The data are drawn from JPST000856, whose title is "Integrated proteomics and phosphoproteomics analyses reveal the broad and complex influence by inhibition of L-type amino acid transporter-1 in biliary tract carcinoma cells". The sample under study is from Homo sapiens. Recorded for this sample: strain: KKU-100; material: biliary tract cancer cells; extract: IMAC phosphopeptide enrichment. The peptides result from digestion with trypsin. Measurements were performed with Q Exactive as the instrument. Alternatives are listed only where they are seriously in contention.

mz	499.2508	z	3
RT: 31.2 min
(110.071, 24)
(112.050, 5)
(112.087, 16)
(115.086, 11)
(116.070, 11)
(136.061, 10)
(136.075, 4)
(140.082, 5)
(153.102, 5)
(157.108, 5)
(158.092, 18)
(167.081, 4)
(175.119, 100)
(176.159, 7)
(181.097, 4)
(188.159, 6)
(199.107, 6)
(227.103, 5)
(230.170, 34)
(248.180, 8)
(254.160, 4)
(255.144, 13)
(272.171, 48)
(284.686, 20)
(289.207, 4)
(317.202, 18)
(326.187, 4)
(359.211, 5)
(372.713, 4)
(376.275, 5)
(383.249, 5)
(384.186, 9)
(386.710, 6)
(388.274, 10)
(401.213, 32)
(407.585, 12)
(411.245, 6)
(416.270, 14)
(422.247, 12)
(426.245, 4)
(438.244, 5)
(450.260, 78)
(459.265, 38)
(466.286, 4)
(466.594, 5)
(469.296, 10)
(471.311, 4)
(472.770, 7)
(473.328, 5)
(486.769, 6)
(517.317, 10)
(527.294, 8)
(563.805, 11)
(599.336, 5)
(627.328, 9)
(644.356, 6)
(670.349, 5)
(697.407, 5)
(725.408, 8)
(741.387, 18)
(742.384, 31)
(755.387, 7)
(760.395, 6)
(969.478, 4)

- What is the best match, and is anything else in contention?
  1) (+229.16)-EREQVTAT(+79.97)PR (prob. 90%)

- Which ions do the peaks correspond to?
  112.09	immonium R-NH3
157.11	y1-H2O+
158.09	y1-NH3+
175.12	y1+
230.17	tag ion
254.16	y2-H2O+
255.14	y2-NH3+
272.17	y2+
359.21	b1+
386.71	b4++
426.25	y4-H3PO4+
466.59	precursor-H3PO4+++
486.77	b6++
527.29	y5-H3PO4+
563.81	b8-H3PO4++
627.33	b3-NH3+
644.36	b3+
755.39	b4-NH3+

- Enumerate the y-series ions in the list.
  y1 and y2.

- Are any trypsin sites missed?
  The peptide has 1, after R2.

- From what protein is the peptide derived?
  Cytoskeleton-associated protein 2-like (CKAP2L, Q8IYA6), residues 641 to 650.

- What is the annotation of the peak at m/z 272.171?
  m/z 272.171 is due to y2+, that is, the last 2 residues (PR), charge 1+.